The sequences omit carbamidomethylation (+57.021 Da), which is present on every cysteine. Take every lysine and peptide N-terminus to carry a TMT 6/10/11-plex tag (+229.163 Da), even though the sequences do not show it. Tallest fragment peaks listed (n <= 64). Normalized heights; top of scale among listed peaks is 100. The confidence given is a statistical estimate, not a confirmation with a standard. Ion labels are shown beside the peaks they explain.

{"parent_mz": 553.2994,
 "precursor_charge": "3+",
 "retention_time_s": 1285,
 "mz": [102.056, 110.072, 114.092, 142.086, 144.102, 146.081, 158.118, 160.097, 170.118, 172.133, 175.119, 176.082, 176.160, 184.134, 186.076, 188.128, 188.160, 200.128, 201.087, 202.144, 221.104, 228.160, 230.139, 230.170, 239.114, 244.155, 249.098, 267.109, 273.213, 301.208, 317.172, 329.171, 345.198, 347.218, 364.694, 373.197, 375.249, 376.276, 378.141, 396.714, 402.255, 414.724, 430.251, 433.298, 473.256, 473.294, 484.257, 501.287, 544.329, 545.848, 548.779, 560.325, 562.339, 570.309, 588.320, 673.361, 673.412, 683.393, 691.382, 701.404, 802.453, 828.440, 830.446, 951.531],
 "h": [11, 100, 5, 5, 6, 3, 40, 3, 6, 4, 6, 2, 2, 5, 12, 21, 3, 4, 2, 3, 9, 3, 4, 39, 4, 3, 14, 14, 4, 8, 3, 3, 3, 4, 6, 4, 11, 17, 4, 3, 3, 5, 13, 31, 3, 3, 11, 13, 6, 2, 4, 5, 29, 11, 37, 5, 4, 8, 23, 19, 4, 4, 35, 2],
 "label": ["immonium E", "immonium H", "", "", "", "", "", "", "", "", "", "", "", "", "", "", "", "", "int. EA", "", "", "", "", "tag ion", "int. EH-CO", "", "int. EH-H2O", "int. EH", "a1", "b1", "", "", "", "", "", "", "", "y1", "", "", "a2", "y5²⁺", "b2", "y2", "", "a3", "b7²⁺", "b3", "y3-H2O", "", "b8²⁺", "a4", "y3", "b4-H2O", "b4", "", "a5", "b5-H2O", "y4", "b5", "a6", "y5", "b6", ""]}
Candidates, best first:
1. AEASLEHEEGK [almost certain, 99%]
Mods: only the fixed ones | Elemental formula: C65[13C]8H118N16[15N]2O25 | Theoretical neutral mass: 1656.8725 Da | Share of listed intensity explained: 70% | Bond coverage: 10 of 10 | Specificity: one end was not made by the enzyme

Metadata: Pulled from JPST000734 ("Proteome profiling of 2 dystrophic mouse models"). Sample species: Mus musculus. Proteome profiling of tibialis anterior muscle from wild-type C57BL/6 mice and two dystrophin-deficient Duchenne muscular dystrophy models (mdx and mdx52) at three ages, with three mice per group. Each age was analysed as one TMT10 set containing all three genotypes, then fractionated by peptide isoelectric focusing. Sample conditions: strain: C57BL/6 background; material: tibialis anterior muscle; health: mixed: healthy and Duchenne muscular dystrophy models; time: 80 weeks of age; multiplexed genotypes: wild type, mdx, mdx52 (3 mice each); fraction: IEF fraction 47. The sample was digested using trypsin. The fragmentation method was HCD, and the measurements were made on Q Exactive.